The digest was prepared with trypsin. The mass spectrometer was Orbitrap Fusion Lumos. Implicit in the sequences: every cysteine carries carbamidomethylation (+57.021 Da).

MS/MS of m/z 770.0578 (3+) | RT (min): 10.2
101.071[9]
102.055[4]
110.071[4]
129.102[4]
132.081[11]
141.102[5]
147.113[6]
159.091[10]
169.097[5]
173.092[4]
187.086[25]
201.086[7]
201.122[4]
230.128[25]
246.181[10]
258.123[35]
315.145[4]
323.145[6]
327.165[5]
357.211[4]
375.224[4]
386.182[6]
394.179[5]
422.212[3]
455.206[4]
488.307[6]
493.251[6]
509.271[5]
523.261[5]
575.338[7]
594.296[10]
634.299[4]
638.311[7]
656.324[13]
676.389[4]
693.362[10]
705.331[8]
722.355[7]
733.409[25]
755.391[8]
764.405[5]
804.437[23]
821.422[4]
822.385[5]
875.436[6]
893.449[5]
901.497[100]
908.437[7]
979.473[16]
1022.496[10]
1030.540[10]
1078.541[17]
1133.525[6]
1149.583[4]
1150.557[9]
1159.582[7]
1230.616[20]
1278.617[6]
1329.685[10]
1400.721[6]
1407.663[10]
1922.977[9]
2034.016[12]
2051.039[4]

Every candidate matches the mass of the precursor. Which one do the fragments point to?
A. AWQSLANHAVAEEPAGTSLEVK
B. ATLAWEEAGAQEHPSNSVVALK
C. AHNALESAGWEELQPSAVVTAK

Chosen: A (AWQSLANHAVAEEPAGTSLEVK).

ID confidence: 99%
Fragment ions: imm(Q) = 101.07; imm(E) = 102.06; imm(H) = 110.07; y(1)-H2O = 129.10; internal PA-CO = 141.10; y(1) = 147.11; imm(W) = 159.09; internal PA = 169.10; internal AE-CO = 173.09; internal AE = 201.09; internal SL = 201.12; a(2) = 230.13; y(2) = 246.18; b(2) = 258.12; internal WQ = 315.15; internal ANH = 323.15; internal PAGT = 327.17; y(3)-H2O = 357.21; y(3) = 375.22; b(3) = 386.18; internal NHAV = 422.21; b(4)-H2O = 455.21; y(4) = 488.31; y(5) = 575.34; y(6) = 676.39; y(7) = 733.41; y(8) = 804.44; y(9) = 901.50; b(8) = 908.44; b(9) = 979.47; y(10) = 1030.54; b(10) = 1078.54; b(11) = 1149.58; y(11) = 1159.58; y(12) = 1230.62; b(12) = 1278.62; y(13) = 1329.69; y(14) = 1400.72; b(13) = 1407.66; y(19) = 1922.98; y(20)-NH3 = 2034.02; y(20) = 2051.04